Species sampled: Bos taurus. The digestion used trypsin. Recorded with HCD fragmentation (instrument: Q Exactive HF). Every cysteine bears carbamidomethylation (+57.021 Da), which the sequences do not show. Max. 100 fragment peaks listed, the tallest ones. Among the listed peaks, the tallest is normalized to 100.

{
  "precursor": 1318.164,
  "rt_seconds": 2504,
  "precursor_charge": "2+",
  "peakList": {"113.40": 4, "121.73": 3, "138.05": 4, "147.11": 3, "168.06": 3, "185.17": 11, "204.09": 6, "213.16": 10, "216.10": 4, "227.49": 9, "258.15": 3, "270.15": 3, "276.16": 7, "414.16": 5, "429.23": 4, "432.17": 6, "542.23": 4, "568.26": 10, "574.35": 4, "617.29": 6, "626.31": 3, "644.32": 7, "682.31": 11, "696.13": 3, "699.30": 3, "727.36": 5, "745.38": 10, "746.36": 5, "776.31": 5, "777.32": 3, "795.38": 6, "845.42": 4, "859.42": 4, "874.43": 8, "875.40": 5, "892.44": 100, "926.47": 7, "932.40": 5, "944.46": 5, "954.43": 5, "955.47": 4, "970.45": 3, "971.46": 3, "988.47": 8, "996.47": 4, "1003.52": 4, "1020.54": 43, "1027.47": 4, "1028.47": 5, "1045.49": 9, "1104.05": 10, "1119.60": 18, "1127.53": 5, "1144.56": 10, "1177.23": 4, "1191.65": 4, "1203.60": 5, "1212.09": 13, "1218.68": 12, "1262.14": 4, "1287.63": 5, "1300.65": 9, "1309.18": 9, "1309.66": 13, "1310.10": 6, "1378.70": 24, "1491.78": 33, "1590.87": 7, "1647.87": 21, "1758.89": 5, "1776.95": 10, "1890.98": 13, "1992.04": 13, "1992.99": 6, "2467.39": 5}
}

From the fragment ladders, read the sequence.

The precursor appears at m/z 1318.164 with charge 2+; its neutral mass is 2634.313 Da.

y series | from C-terminus | start H2O + H+ (19.018):
y1 147.11: +128.09 = K
y2 276.16: +129.05 = E
y4 568.26: +292.10 = a gap that fits E + Y (order open)
y5 682.31: +114.05 = N
y6 795.38: +113.07 = L/I
y7 892.44: +97.06 = P
y8 1020.54: +128.10 = K
y9 1119.60: +99.06 = V
y10 1218.68: +99.08 = V
y11 1378.70: +160.02 = C(+57.02)
y12 1491.78: +113.08 = L/I
y13 1590.87: +99.09 = V
y 1776.95: +186.08 = a gap that fits W, or A + D, or E + G (order open)
y 1890.98: +114.03 = N
y 1992.04: +101.06 = T
What remains between the final y ion and the whole peptide (MH+)? 643.28 = a gap that this step does not resolve

Stepping through the b ions from the N-terminus, beginning from a proton (1.007):
b2 213.16: +212.15 = a gap that fits L/I + V (order open)
b4 429.23: +216.07 = a gap that fits D + T, or E + S (order open)
b6 644.32: +215.09 = a gap that fits N + T, or Q + S (order open)
b7 745.38: +101.06 = T
b8 859.42: +114.04 = N
b9 988.47: +129.05 = E
b10 1045.49: +57.02 = G
b11 1144.56: +99.07 = V

Putting the steps together: {212.15}{216.07}{215.09}TNEGVLCVVKPLN{292.10}EK. This is not a full sequence. L = Leu or Ile.

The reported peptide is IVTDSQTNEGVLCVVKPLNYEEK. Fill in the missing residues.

IV accounts for the 212.15 gap (calc. 212.152).
TD accounts for the 216.07 gap (calc. 216.075).
SQ accounts for the 215.09 gap (calc. 215.091).
YE accounts for the 292.10 gap (calc. 292.106).
Peptide mass: 2634.321 Da (calculated).

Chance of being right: 99%
Annotated peaks: 147.11 -> y1 | 185.17 -> a2 | 213.16 -> b2 | 216.10 -> int. SQ | 258.15 -> y2-18 | 276.16 -> y2 | 429.23 -> b4 | 432.17 -> int. TDSQ | 568.26 -> y4 | 617.29 -> int. PLNYE | 626.31 -> b6-18 | 644.32 -> b6 | 682.31 -> y5 | 727.36 -> b7-18 | 745.38 -> b7 | 795.38 -> y6 | 859.42 -> b8 | 874.43 -> y7-18 | 892.44 -> y7 | 970.45 -> b9-18 | 971.46 -> b9-18 13C | 988.47 -> b9 | 1003.52 -> y8-17 | 1020.54 -> y8 | 1027.47 -> b10-18 | 1028.47 -> b10-17 | 1045.49 -> b10 | 1104.05 -> y19^2 | 1119.60 -> y9 | 1127.53 -> b11-17 | 1144.56 -> b11 | 1212.09 -> y21^2 | 1218.68 -> y10 | 1309.18 -> parent-18^2 | 1309.66 -> parent-17^2 | 1378.70 -> y11 | 1491.78 -> y12 | 1590.87 -> y13 | 1647.87 -> y14 | 1758.89 -> y15-18 | 1776.95 -> y15 | 1890.98 -> y16 | 1992.04 -> y17